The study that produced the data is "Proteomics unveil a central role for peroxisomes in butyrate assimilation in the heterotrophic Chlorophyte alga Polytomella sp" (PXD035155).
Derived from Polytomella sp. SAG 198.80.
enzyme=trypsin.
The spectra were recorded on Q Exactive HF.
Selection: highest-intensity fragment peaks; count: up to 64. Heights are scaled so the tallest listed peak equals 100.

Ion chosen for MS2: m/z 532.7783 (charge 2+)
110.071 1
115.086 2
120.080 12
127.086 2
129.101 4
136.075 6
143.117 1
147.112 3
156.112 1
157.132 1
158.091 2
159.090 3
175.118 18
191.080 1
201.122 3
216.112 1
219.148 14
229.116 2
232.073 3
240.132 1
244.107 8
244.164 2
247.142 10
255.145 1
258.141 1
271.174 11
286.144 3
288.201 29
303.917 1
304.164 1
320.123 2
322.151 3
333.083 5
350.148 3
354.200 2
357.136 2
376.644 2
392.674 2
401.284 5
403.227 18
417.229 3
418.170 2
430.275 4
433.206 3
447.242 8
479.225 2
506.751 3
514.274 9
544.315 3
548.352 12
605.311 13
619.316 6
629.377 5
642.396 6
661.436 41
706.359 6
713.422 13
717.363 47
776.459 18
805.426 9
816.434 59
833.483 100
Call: AC[Carbamidomethyl]GDLFLLR
Est. probability: 99%
Modified residues: carbamidomethylation on C2; Molecular formula: C47H77N13O13S; Calculated mass: 1063.5485 Da; Mass error: -6.0 ppm; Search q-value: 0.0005; Source protein: UTP--glucose-1-phosphate uridylyltransferase (PPAR00522_LOCUS8569, A0A7S0UYF8); Neutral mass: 1063.542 Da; Residues the ladder does not order: A1-C2
Explained peaks: 833.483 y7; 661.436 y5; 288.201 y2; 175.118 y1; 776.459 y6; 120.080 imm F; 548.352 y4; 271.174 y2-NH3; 401.284 y3; 333.083 internal C[Carbamidomethyl]GD; 201.122 internal DL-CO; 433.206 internal GDLF; 232.073 b2; 158.091 y1-NH3; 229.116 internal DL